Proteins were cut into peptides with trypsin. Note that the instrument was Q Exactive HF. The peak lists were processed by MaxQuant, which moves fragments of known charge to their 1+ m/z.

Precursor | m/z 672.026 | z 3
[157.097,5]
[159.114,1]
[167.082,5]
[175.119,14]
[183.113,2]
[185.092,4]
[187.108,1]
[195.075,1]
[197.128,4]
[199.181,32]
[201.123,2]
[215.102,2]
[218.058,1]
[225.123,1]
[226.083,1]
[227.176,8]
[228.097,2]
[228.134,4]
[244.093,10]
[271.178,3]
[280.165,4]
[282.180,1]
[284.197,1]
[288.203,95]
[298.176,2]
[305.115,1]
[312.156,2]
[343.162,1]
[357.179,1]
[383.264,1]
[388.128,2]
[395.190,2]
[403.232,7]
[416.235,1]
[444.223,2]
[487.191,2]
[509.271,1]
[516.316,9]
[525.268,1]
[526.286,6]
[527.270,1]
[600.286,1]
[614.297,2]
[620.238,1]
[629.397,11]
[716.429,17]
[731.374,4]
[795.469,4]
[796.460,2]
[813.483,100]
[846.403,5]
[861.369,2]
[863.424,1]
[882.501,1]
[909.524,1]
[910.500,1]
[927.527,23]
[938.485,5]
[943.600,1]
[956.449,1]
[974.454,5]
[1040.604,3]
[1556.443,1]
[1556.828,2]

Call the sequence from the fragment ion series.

The 3+ precursor ion, m/z 672.026, has neutral mass 2013.056 Da.

Beginning at water plus a proton (19.018), read the y ions from the C-terminus:
y1 175.119: +156.101 = R
y2 288.203: +113.084 = L/I
y3 403.232: +115.029 = D
y4 516.316: +113.084 = L/I
y5 629.397: +113.081 = L/I
y6 716.429: +87.032 = S
y7 813.483: +97.054 = P
y8 927.527: +114.044 = N
y9 1040.604: +113.077 = L/I
MH+ exceeds the last y ion by 973.46, corresponding to a gap, not read here

b series | from N-terminus | start H+ (1.007):
b2 227.176: +226.169 = a gap consistent with L/I + L/I
b3 284.197: +57.021 = G
b4 444.223: +160.026 = C(+57.02)
b 731.374: +287.151 = a gap that fits M + R (order open)
b 846.403: +115.029 = D
b 974.454: +128.051 = Q

Together the steps give [226.169 Da]GC[Carbamidomethyl][287.151 Da]DQLNPSLLDLR, with each open stretch written as its mass. Read L as L or I.

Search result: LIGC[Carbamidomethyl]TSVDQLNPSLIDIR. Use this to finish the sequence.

226.169 Da is LI, whose residues add up to 226.168.
287.151 Da is TSV, whose residues add up to 287.148.
The peptide's calculated mass is 2013.056 Da.

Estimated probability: 99%
Fragment annotation: 157.097 internal PS-CO, 159.114 internal SV-CO, 167.082 internal PS-H2O, 175.119 y_1, 183.113 internal SL-H2O, 185.092 internal PS, 187.108 internal SV, 199.181 a_2, 201.123 internal SL, 215.102 internal VD, 218.058 internal GC[Carbamidomethyl], 227.176 b_2, 228.134 internal LN, 244.093 internal DQ, 271.178 y_2-NH3, 280.165 internal PSL-H2O, 284.197 b_3, 288.203 y_2, 298.176 internal PSL, 343.162 internal VDQ, 357.179 internal DQL, 403.232 y_3, 416.235 a_4, 444.223 b_4, 516.316 y_4, 526.286 internal PSLID, 527.270 b_5-H2O, 614.297 b_6-H2O, 629.397 y_5, 716.429 y_6, 731.374 b_7, 795.469 y_7-H2O, 796.460 y_7-NH3, 813.483 y_7, 846.403 b_8, 909.524 y_8-H2O, 910.500 y_8-NH3, 927.527 y_8, 956.449 b_9-H2O, 974.454 b_9, 1040.604 y_9